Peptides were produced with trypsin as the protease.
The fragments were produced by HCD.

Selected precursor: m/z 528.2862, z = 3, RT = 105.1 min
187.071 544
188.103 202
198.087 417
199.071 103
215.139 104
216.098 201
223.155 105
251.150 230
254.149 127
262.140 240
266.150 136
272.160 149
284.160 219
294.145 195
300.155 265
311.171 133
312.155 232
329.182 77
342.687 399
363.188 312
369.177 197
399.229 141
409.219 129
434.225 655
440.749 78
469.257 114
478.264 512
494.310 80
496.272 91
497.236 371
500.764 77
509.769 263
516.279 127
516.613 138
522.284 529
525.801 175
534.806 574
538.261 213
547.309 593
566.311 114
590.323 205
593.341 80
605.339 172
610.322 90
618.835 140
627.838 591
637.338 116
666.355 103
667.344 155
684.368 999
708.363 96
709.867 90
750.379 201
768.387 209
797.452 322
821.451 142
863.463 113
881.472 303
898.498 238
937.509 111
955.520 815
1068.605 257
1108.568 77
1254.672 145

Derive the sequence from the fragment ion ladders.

The uncharged mass of the precursor at m/z 528.2862 (3+) is 1581.837 Da.

y ladder, read from the C-terminal end, beginning with water plus a proton (19.018):
y2 262.140: +243.122 = a gap that fits D + K, or R + S (order open)
y3 363.188: +101.048 = T
y4 434.225: +71.037 = A
y5 547.309: +113.084 = L/I
y6 684.368: +137.059 = H
y7 797.452: +113.084 = L/I
y8 898.498: +101.046 = T
y9 955.520: +57.022 = G
y10 1068.605: +113.085 = L/I
y? 1254.672: +186.067 = a gap that fits W, or A + D, or E + G (order open)
Last y ion to whole peptide (MH+): 328.17 = a gap, not read here

b series, reading in from the N-terminus, initial value a proton (1.007):
b2 216.098: +215.091 = a gap that fits N + T, or Q + S (order open)
b3 329.182: +113.084 = L/I

These singly charged ions give only part of the sequence: [215.091]L[186.067]LGTLHLAT[243.122]. Any L could be I.

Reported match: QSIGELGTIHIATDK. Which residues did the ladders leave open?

215.091: QS, 215.091 by calculation
186.067: GE, 186.064 by calculation
243.122: DK, 243.122 by calculation
Whole peptide: calculated 1581.836 Da, measured 1581.837.

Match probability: 0.99
Peak annotations: 262.140 [y2 +DK] | 363.188 [y3 +T] | 434.225 [y4 +A] | 547.309 [y5 +I] | 684.368 [y6 +H] | 342.687 [y6^2] | 797.452 [y7 +I] | 399.229 [y7^2] | 898.498 [y8 +T] | 955.520 [y9 +G] | 478.264 [y9^2] | 1068.605 [y10 +L] | 534.806 [y10^2] | 1254.672 [y12 +GE] | 627.838 [y12^2] | 216.098 [b2 +QS] | 329.182 [b3 +I] | 666.355 [y6-H2O] | 440.749 [y8-H2O^2] | 937.509 [y9-H2O] | 469.257 [y9-H2O^2] | 525.801 [y10-H2O^2] | 590.323 [y11-H2O^2] | 618.835 [y12-H2O^2] | 198.087 [b2-H2O] | 199.071 [b2-NH3] | 311.171 [b3-H2O] | 312.155 [b3-NH3] | 369.177 [b4-NH3] | 497.236 [b5-H2O] | 610.322 [b6-H2O] | 667.344 [b7-H2O] | 768.387 [b8-H2O] | 881.472 [b9-H2O] | 509.769 [b10-H2O^2] | 566.311 [b11-H2O^2] | 709.867 [b14-H2O^2] | 188.103 [a2] | 522.284 [parent-H2O^3] | 187.071 [int(GE)] | 215.139 [int(TI)] | 223.155 [int(IH-CO)] | 251.150 [int(IH)] | 254.149 [int(LGT-H2O)] | 272.160 [int(LGT)] | 300.155 [int(IGE)] | 409.219 [int(GTIH)]